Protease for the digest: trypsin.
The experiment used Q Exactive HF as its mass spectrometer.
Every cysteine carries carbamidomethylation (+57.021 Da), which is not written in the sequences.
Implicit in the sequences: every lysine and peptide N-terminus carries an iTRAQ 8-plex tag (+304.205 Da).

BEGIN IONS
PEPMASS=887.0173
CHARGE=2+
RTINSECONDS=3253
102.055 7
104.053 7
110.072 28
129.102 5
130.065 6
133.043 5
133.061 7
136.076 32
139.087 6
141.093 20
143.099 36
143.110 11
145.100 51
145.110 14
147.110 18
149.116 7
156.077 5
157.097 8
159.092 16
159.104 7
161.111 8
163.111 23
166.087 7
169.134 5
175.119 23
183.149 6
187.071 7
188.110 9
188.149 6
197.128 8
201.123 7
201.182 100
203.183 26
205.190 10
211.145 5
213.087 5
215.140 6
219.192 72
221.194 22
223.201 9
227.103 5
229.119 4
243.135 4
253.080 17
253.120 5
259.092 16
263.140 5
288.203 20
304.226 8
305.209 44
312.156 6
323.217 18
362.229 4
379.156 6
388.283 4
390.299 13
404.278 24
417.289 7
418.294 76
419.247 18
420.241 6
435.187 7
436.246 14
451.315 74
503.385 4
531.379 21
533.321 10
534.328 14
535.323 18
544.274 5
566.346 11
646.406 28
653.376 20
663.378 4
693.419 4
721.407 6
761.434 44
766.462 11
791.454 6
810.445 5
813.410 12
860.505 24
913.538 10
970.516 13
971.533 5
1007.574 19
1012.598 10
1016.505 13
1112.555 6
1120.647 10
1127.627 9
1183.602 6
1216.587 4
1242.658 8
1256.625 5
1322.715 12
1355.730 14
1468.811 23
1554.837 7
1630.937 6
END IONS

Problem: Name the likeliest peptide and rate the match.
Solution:
1. LLDDVFLSDK, 0.99

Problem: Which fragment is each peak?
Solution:
- a1, 390.299
- b1, 418.294
- y1, 451.315
- a2, 503.385
- b2, 531.379
- y2, 566.346
- b3, 646.406
- y3, 653.376
- b4, 761.434
- y4, 766.462
- b5, 860.505
- y5, 913.538
- b6, 1007.574
- y6, 1012.598
- b7, 1120.647
- y7, 1127.627
- y8, 1242.658
- b9, 1322.715
- y9, 1355.730

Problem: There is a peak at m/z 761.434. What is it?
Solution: m/z 761.434 = b4; the first 4 residues (LLDD), charge 1+.